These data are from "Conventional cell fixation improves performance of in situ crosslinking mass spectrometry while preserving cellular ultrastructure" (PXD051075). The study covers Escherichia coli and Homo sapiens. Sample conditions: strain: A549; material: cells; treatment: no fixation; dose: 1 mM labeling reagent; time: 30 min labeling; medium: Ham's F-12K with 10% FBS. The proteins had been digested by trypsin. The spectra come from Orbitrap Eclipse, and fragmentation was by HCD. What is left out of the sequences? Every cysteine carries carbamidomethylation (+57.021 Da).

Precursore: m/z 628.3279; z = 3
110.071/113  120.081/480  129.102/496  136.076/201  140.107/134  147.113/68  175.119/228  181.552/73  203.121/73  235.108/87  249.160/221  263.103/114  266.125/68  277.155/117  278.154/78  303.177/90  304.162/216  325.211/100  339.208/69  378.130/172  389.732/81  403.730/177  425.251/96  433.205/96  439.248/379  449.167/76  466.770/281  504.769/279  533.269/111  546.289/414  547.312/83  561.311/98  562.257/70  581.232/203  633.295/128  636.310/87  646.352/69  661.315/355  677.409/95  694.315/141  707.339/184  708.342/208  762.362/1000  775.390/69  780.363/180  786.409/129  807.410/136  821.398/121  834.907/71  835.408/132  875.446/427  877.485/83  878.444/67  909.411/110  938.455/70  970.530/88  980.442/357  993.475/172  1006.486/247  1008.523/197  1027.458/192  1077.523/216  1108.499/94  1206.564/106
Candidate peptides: {"LKNK[+56.0262]HEAMITDLEER": "85%"}
Mods: propionylation on K4; Calculated mass: 1881.9618 Da; Matched intensity: 44%; Cleavages seen: 11 of 14; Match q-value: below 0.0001; From protein: Myosin-9 (MYH9, P35579); Location: 1021-1035; Order taken from the database: L1-K2, N3-H5
Fragment ions: 175.12: y1; 304.16: y2; 433.21: y3; 546.29: y4; 661.32: y5; 762.36: y6; 875.45: y7; 1006.49: y8; 1077.52: y9; 1206.56: y10; 821.40: y13^2; 677.41: b5; 339.21: b5^2; 403.73: b6^2; 877.49: b7; 439.25: b7^2; 1008.52: b8; 504.77: b8^2; 561.31: b9^2; 110.07: immonium H